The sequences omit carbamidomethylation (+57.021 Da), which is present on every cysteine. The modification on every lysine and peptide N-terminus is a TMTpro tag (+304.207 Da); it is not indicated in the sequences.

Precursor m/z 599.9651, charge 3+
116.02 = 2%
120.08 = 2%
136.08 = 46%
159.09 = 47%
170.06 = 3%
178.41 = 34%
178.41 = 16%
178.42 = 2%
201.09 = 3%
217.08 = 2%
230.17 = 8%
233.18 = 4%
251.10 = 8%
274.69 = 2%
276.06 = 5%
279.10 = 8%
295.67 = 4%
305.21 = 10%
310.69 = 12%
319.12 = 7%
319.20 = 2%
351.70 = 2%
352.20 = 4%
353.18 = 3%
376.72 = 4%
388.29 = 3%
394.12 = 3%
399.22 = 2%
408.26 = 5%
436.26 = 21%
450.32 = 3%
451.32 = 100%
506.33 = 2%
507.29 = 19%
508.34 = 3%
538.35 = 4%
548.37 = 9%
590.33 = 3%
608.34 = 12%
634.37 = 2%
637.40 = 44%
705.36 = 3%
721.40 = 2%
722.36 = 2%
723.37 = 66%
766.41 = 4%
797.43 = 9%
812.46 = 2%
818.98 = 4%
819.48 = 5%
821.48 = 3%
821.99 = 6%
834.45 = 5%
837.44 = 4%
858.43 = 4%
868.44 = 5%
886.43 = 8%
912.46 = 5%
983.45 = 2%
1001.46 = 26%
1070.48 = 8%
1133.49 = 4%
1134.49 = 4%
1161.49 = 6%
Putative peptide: MATDYDCWK (confidence 99%)
Modifications: only the fixed ones
Chemical formula: C67[13C]14H122N14[15N]4O23S2
Theoretical neutral mass: 1796.8723 Da
Bonds covered: 8 of 8
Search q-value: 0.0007
Cleavage: one end was not made by the enzyme
Order not shown by the fragments: none
Peaks accounted for: imm. Y = 136.08, imm. W = 159.09, TD internal = 217.08, DY-CO internal = 251.10, DC internal = 276.06, DY internal = 279.10, cleaved tag = 305.21, y2-NH3++ = 310.69, y2++ = 319.20, DYD internal = 394.12, y3++ = 399.22, a1 = 408.26, b1 = 436.26, y1 = 451.32, b2 = 507.29, b3-H2O = 590.33, b3 = 608.34, y2 = 637.40, b4-H2O = 705.36, b4 = 723.37, y3 = 797.43, a5 = 858.43, b5 = 886.43, y4 = 912.46, b6-H2O = 983.45, b6 = 1001.46, a7 = 1133.49, a7 iso1 = 1134.49, b7 = 1161.49

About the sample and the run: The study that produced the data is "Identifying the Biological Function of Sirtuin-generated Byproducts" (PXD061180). The sample comes from Homo sapiens. Experimental condition: strain: HCT116; material: cell lysate; extract: soluble fraction after 48-58 °C heat gradient; multiplexed treatments: water control, O-acetyl-ADP-ribose, ADP-ribose, nicotinamide, NAD, AMP (1 mM each). Cleaved with trypsin. Instrument: Orbitrap Fusion Lumos (fragmentation by HCD).